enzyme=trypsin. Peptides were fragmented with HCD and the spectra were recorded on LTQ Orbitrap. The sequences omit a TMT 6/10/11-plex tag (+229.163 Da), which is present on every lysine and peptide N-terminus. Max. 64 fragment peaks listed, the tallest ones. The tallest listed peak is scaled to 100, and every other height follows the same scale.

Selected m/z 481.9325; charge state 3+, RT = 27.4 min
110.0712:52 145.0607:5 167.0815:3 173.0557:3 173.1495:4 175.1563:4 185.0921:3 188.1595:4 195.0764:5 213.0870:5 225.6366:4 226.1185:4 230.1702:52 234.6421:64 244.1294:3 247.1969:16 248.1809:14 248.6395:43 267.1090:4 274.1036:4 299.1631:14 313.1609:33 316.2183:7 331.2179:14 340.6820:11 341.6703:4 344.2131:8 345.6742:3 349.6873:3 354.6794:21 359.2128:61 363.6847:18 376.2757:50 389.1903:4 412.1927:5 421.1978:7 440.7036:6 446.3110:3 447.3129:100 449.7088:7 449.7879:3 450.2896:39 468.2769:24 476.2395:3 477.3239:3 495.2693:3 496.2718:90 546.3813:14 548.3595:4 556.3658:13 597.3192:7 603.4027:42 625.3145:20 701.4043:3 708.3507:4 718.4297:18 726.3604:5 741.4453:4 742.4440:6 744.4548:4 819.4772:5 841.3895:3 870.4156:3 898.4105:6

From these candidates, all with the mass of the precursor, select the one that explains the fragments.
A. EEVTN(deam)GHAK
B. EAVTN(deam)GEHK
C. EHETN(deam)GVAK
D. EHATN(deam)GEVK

C, EHETN(deam)GVAK.

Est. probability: 99%
Peak assignments:
* 376.2757 = y(1)
* 447.3129 = y(2)
* 546.3813 = y(3)
* 603.4027 = y(4)
* 718.4297 = y(5)
* 819.4772 = y(6)
* 359.2128 = b(1)
* 496.2718 = b(2)
* 248.6395 = b(2) 2+
* 625.3145 = b(3)
* 313.1609 = b(3) 2+
* 726.3604 = b(4)
* 363.6847 = b(4) 2+
* 841.3895 = b(5)
* 421.1978 = b(5) 2+
* 898.4105 = b(6)
* 449.7088 = b(6) 2+
* 701.4043 = y(5)-NH3
* 708.3507 = b(4)-H2O
* 354.6794 = b(4)-H2O 2+
* 412.1927 = b(5)-H2O 2+
* 440.7036 = b(6)-H2O 2+
* 331.2179 = a(1)
* 468.2769 = a(2)
* 597.3192 = a(3)
* 870.4156 = a(6)
* 145.0607 = internal N(deam)G-CO
* 173.0557 = internal N(deam)G
* 267.1090 = internal HE
* 274.1036 = internal TN(deam)G
* 110.0712 = immonium H
* 230.1702 = intact tag